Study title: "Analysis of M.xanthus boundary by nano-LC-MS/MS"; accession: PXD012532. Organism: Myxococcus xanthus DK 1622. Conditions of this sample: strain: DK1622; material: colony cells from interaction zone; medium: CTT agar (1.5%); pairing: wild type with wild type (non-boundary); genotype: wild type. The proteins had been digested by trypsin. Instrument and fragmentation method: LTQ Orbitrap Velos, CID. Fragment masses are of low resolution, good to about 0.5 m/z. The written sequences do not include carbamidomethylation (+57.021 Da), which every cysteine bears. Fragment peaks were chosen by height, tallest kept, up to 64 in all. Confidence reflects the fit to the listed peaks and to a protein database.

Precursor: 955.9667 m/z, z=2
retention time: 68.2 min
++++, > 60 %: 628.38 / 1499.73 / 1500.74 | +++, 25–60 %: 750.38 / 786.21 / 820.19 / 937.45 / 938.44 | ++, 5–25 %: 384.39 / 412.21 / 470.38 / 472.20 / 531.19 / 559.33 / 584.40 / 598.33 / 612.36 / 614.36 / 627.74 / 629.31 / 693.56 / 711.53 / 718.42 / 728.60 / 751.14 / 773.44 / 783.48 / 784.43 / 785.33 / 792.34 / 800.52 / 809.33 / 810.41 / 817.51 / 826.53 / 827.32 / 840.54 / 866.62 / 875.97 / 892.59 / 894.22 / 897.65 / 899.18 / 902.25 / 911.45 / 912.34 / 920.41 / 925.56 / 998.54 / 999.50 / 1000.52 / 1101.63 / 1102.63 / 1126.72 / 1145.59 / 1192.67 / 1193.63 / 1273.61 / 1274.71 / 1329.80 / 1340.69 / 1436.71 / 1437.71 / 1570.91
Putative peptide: GVALAPEGADQEELNEIR [good]
Formula: C80H131N23O31
Monoisotopic mass: 1909.9381 Da
Intensity explained: 38%
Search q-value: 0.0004
Protein: FHA domain protein (MXAN_1361, Q1DCK5)
Protein positions: 133-150
Organism: Myxococcus xanthus
Measured neutral mass: 1909.919 Da
Assignments: 1499.73 is y13; 628.38 is y11-H2O++; 1500.74 is y13 13C; 750.38 is y13++; 786.21 is y14++; 1273.61 is y11; 412.21 is b5; 384.39 is a5; 1570.91 is y14; 902.25 is y7; 1145.59 is y9; 531.19 is y4; 773.44 is y6; 1274.71 is y11 13C